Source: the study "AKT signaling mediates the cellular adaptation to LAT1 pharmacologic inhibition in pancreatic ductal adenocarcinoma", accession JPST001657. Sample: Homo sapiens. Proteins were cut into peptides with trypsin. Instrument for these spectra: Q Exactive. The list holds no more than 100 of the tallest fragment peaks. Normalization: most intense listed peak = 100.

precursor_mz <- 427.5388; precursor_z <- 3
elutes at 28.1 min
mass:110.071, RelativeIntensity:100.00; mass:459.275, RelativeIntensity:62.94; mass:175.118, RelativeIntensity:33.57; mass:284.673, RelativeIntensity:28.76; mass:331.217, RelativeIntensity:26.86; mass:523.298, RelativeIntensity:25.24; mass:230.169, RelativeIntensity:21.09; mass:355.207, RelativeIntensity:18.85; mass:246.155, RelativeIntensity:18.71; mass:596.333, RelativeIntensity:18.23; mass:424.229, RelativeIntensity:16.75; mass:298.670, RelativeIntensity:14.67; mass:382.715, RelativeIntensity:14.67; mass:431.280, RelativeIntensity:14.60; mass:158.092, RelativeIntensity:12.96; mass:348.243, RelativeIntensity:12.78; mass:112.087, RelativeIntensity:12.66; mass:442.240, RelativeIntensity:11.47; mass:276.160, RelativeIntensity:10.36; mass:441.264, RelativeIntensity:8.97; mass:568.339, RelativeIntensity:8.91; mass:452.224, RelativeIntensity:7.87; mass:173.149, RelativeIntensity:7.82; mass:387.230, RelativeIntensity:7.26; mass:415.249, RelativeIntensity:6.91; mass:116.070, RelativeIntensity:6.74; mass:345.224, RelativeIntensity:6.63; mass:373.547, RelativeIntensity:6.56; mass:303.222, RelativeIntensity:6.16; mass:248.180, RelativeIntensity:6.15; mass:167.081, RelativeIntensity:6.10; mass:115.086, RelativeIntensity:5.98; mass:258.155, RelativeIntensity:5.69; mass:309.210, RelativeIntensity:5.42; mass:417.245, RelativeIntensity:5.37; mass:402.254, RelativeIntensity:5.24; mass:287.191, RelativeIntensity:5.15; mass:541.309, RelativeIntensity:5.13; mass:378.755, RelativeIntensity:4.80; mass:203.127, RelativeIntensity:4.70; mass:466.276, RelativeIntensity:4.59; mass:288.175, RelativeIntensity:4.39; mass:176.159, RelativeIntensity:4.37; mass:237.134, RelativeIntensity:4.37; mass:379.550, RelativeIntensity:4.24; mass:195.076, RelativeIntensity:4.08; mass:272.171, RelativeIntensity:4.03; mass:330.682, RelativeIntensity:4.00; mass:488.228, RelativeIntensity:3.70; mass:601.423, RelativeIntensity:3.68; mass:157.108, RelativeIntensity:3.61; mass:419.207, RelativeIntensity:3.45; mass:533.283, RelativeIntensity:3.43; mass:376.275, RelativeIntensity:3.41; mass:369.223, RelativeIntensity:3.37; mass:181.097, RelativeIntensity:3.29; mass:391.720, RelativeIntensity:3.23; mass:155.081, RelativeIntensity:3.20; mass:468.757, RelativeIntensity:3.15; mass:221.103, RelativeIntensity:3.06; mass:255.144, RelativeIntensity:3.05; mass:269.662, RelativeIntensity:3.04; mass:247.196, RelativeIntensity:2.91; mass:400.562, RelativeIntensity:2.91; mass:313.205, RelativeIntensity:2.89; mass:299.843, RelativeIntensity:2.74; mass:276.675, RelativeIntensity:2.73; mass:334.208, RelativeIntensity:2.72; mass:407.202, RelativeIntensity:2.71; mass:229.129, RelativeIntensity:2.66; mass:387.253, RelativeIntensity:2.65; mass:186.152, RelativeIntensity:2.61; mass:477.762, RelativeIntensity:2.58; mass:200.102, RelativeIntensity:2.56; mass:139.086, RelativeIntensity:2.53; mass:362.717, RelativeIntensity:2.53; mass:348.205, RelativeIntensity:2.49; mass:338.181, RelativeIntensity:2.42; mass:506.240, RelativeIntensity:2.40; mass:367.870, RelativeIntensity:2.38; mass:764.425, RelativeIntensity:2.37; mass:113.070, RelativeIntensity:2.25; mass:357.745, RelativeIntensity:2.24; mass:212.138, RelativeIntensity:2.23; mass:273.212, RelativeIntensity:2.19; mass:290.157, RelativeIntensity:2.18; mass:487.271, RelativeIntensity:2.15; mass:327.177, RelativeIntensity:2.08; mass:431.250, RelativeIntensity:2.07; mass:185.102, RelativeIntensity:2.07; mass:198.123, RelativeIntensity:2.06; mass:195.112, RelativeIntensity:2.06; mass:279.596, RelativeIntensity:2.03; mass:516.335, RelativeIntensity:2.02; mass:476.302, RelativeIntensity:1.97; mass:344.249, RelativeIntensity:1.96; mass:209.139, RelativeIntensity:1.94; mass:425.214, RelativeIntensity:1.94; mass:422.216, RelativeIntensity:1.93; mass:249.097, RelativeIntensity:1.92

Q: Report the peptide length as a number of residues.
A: The peptide has 8 residues.

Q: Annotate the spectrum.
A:
mz,ion
110.071,immonium H
459.275,b2
175.118,y1
331.217,b1
230.169,intact tag
355.207,y3-CH4SO
596.333,b3
298.670,b3(2+)
382.715,b5-H3PO4(2+)
431.280,a2
158.092,y1-NH3
112.087,immonium R-NH3
441.264,b2-H2O
568.339,a3
303.222,a1
258.155,y2-CH4SO
237.134,internal HV
488.228,y4-H3PO4
157.108,y1-H2O
419.207,y3
348.205,b4(2+)
764.425,b5-H3PO4
290.157,b3-NH3(2+)
209.139,internal HV-CO

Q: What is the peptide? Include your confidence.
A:
1. (tmt)-TQHVS(ph)PM(ox)R - good, 95%

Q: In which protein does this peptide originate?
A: Elongation factor 1-delta (EEF1D, P29692), residues 129 to 136.

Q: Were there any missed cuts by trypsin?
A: No missed cleavages.

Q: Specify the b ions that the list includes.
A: b1, b2, b3 and b4.